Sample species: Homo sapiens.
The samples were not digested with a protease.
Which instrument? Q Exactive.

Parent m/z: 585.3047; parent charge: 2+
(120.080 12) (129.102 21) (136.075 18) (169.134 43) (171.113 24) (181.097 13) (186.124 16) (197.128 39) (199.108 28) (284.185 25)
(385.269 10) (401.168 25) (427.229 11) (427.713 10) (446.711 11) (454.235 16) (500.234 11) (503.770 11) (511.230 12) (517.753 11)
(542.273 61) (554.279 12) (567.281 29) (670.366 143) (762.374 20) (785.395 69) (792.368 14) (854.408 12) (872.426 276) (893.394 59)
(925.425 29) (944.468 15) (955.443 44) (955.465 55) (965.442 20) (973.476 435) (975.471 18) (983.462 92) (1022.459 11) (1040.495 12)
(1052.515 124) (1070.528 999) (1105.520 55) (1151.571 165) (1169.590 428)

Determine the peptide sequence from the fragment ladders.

With a charge of 2+, the precursor at m/z 585.3047 amounts to 1168.595 Da as a neutral molecule.

y series | from C-terminus | start H2O + H+ (19.018):
y ion 542.273: +523.255 = an unread stretch
y ion 670.366: +128.093 = K
y ion 785.395: +115.029 = D
y ion 872.426: +87.031 = S
y ion 973.476: +101.050 = T
y ion 1070.528: +97.052 = P
The whole peptide (MH+) lies 99.07 above the last y ion, matching V

Stepping through the b ions from the N-terminus, beginning from a proton (1.007):
b2 197.128: +196.121 = possibly P + V
b ion 500.234: +303.106 = an unread stretch

Result: VPTSDK<523.255>, incomplete where a mass is shown.

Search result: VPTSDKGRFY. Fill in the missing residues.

The gap of 523.255 is GRFY, calculated 523.254.
Whole peptide: calculated 1168.588 Da, measured 1168.595.

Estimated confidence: firm
Peak identities:
542.273 → y4
670.366 → y5
785.395 → y6
872.426 → y7
973.476 → y8
1070.528 → y9
197.128 → b2
500.234 → b5
854.408 → y7-H2O
427.713 → y7-H2O²⁺
955.465 → y8-H2O
1052.515 → y9-H2O
169.134 → a2
1169.590 → precursor
171.113 → int. PT-CO
181.097 → int. PT-H2O
186.124 → int. KG
199.108 → int. PT
401.168 → int. PTSD
120.080 → imm(F)
136.075 → imm(Y)